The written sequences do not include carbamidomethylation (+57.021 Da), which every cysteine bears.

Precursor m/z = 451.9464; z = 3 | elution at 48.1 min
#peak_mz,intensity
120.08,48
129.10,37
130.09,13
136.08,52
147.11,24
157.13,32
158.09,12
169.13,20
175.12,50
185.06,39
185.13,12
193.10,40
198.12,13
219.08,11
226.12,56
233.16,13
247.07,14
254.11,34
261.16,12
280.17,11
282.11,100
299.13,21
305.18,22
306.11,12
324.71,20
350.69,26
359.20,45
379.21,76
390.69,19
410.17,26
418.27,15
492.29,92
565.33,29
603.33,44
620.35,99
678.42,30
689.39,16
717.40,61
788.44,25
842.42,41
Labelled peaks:
y1	147.11
y3	305.18
y4	418.27
y5	565.33
y6	678.42
y1-H2O	129.10
y1-NH3	130.09
b5-H2O++	280.17
immonium F	120.08
First choice: HKLTPVIFLSAK - good
Modified residues: none
Share of listed intensity explained: 17%
Cleavages seen: 5 of 11
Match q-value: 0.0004
Protein match: Response regulator with CheY-like receiver domain and winged-helix DNA-binding domain (Ferpe_0080, H9U9P9)
Protein's organism: Fervidobacterium pennivorans
Measured neutral mass: 1352.817 Da
Order taken from the database: H1-V6, S10-A11

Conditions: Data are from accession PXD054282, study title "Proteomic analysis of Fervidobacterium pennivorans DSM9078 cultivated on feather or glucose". In terms of species, the sample is from Fervidobacterium pennivorans DSM 9078. Proteolysis was carried out with trypsin. The instrument was Orbitrap Exploris 480.